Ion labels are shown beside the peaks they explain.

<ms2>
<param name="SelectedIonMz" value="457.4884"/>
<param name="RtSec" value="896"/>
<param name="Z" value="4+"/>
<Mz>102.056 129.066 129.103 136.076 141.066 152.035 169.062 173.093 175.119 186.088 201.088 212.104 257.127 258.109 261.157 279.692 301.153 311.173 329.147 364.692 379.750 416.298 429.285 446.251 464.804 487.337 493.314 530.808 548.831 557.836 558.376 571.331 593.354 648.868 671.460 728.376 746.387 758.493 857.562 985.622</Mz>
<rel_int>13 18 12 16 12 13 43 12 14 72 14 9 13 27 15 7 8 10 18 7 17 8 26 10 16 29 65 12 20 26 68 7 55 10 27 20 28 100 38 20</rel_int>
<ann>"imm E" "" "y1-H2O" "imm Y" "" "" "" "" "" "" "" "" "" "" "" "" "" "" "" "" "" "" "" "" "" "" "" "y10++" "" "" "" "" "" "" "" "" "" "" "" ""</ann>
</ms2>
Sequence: IYMEETGSALEEAKKK
Confidence in the match: about even
Likely interfering peptide: GQAEGAVSIAAIKR, charge 3, m/z 457.60; its peaks: y1 175.119, b2 186.088, b3 257.127, y3 416.298, y4 487.337, y5 558.376, y6 671.460, y7 758.493, y8 857.562, y10 985.622

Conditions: This one is from Acididesulfobacillus acetoxydans. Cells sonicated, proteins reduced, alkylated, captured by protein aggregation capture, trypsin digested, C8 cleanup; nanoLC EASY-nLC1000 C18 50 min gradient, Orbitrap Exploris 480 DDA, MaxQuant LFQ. Recorded for this sample: strain: DSM 29876; material: cells; medium: anoxic basal medium with glycerol and yeast extract; time: mid-exponential phase; treatment: sulfate as electron acceptor (20 mM sulfate). Enzymatic digestion was performed using trypsin. Fragmentation: HCD; instrument: Orbitrap Exploris 480.